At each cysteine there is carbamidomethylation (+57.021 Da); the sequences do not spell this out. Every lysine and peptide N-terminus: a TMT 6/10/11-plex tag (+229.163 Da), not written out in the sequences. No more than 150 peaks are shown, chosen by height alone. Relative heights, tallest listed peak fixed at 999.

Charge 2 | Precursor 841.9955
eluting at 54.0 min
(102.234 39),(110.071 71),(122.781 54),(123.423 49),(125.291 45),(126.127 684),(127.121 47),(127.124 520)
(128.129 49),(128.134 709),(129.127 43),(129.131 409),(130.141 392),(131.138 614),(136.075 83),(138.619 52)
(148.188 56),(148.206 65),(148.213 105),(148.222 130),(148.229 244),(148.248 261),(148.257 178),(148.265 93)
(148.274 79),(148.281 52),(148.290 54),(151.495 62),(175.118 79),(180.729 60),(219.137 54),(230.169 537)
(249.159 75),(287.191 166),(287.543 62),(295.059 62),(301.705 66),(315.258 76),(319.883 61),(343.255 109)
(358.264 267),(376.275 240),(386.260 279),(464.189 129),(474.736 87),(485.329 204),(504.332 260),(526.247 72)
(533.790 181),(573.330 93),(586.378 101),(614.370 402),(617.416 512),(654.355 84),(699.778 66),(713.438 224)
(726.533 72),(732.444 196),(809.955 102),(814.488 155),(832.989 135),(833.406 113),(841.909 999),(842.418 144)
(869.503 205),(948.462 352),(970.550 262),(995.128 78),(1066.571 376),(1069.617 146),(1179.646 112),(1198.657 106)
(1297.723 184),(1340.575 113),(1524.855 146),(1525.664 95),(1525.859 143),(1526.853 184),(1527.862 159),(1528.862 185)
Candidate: GVVEVTHDLQK
Posterior probability: 0.99
Other candidates: none found
Matched intensity: 61%
Protein's organism: Felis catus
Peak labels: 110.07 = immonium H; 126.13 = reporter; 127.12 = reporter; 127.12 = reporter; 128.13 = reporter; 128.13 = reporter; 129.13 = reporter; 129.13 = reporter; 130.14 = reporter; 131.14 = reporter; 230.17 = cleaved tag; 287.19 = b1; 358.26 = a2; 376.28 = y1; 386.26 = b2; 485.33 = b3; 504.33 = y2; 533.79 = b8^2; 586.38 = a4; 614.37 = b4; 617.42 = y3; 654.36 = b10^2; 713.44 = b5; 732.44 = y4; 814.49 = b6; 832.99 = precursor-18^2; 869.50 = y5; 970.55 = y6; 1066.57 = b8; 1069.62 = y7; 1179.65 = b9; 1198.66 = y8; 1297.72 = y9

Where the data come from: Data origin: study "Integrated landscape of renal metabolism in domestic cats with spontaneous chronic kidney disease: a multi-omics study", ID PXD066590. Source species: Felis catus. Conditions of this sample: material: kidney cortex. Proteolytic enzyme: trypsin. The instrument in this experiment was Orbitrap Fusion Lumos.